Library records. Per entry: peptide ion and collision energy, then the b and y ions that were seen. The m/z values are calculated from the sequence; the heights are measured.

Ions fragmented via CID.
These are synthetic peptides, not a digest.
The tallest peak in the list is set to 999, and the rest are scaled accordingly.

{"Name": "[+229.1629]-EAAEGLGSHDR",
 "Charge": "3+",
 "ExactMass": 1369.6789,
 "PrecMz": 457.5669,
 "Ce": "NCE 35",
 "ions": {"175.119": [130, "y1"],"214.106": [100, "y3++"],"257.622": [70, "y4++"],"286.133": [260, "y5++"],"290.146": [90, "y2"],"342.675": [120, "y6++"],"359.213": [30, "b1"],"371.186": [270, "y7++"],"427.205": [270, "y3"],"430.250": [160, "b2"],"435.707": [320, "y8++"],"471.225": [10, "y9++"],"501.287": [270, "b3"],"506.744": [20, "y10++"],"514.237": [210, "y4"],"541.277": [60, "b9++"],"571.258": [999, "y5"],"598.791": [150, "b10++"],"630.330": [250, "b4"],"684.342": [60, "y6"],"687.351": [759, "b5"],"741.364": [90, "y7"],"800.435": [110, "b6"],"857.457": [40, "b7"],"944.489": [10, "b8"]}}

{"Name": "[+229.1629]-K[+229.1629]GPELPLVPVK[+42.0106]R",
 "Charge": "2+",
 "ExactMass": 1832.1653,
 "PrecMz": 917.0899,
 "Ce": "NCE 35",
 "ions": {"345.224": [30, "y2"],"377.253": [30, "y6++"],"444.293": [20, "y3"],"540.845": [50, "b6++"],"541.346": [599, "y4"],"546.842": [20, "y9++"],"587.428": [599, "b1"],"597.387": [260, "b7++"],"623.880": [30, "y11++"],"640.414": [90, "y5"],"644.450": [210, "b2"],"646.921": [270, "b8++"],"695.447": [10, "b9++"],"741.502": [20, "b3"],"744.981": [100, "b10++"],"753.498": [30, "y6"],"830.034": [120, "b11++"],"850.551": [569, "y7"],"870.545": [669, "b4"],"963.635": [609, "y8"],"983.629": [450, "b5"],"1080.682": [30, "b6"],"1092.678": [20, "y9"],"1189.730": [300, "y10"],"1193.766": [300, "b7"],"1246.752": [999, "y11"],"1292.834": [929, "b8"],"1488.955": [50, "b10"],"1659.061": [210, "b11"]}}

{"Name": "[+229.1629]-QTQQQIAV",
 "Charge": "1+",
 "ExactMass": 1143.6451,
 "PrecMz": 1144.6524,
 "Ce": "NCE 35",
 "ions": {"358.229": [30, "b1"],"459.276": [20, "b2"],"587.335": [110, "b3"],"715.394": [220, "b4"],"843.452": [649, "b5"],"956.536": [999, "b6"],"1027.573": [699, "b7"]}}